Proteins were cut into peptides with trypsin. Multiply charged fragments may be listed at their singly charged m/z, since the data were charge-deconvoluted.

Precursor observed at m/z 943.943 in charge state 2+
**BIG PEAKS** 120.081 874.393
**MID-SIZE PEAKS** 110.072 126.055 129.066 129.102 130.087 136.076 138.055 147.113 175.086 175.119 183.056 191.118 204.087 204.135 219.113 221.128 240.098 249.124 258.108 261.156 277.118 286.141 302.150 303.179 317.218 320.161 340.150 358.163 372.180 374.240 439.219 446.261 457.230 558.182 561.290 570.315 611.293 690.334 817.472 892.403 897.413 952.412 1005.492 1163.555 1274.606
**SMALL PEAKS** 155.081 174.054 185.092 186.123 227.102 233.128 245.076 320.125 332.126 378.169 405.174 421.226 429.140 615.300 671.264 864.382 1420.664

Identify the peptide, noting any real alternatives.
FATFEQGTIW[+15.9949]EDELGK
Confidence in the match: 90%

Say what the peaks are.
147.113 (y1 +K); 204.135 (y2 +G); 317.218 (y3 +L); 446.261 (y4 +E); 561.290 (y5 +D); 690.334 (y6 +E); 892.403 (y7 +W[+15.9949]); 1005.492 (y8 +I); 1163.555 (y10 +GT); 1420.664 (y12 +EQ); 219.113 (b2 +FA); 320.161 (b3 +T); 129.102 (y1-H2O); 130.087 (y1-NH3); 186.123 (y2-H2O); 874.393 (y7-H2O); 302.150 (b3-H2O); 864.382 (b8-H2O); 191.118 (a2); 221.128 (internal TF-CO); 240.098 (internal EQ-H2O); 245.076 (internal ED); 249.124 (internal TF); 258.108 (internal EQ); 277.118 (internal FE); 332.126 (internal W[+15.9949]E); 340.150 (internal DEL-H2O); 358.163 (internal DEL); 378.169 (internal TFE); 120.081 (immonium F)

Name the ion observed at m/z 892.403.
Peak m/z 892.403 -> y7: the last 7 residues (WEDELGK), charge 1+.